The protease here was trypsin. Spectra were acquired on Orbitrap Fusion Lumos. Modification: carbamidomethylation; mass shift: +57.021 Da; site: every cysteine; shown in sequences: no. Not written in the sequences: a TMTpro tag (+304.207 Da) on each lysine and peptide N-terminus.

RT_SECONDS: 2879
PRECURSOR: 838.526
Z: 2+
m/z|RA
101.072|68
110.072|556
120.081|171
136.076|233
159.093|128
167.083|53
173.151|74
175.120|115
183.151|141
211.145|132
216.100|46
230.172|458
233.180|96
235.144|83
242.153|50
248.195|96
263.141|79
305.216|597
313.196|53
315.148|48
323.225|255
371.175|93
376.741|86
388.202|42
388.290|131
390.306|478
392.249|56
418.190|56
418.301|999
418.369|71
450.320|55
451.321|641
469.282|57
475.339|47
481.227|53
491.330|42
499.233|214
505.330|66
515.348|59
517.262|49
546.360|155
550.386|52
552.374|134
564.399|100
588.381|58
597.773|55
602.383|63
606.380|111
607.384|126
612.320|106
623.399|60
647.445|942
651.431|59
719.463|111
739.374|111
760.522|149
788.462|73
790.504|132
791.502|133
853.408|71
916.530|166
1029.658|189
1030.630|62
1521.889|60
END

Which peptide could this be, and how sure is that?
IPSWQIPVK (99%)

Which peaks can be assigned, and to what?
418.301 [b1], 647.445 [y3], 451.321 [y1], 305.216 [whole tag], 390.306 [a1], 499.233 [int(PSWQ)], 916.530 [b5], 760.522 [y4], 159.093 [imm(W)], 788.462 [b4], 101.072 [imm(Q)], 602.383 [b3], 515.348 [b2], 550.386 [y2]

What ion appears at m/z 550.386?
At m/z 550.386 the ion is y2, which denotes the last 2 residues (VK), charge 1+.

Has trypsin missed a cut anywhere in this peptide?
No, none.

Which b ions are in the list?
b1, b2, b3, b4 and b5.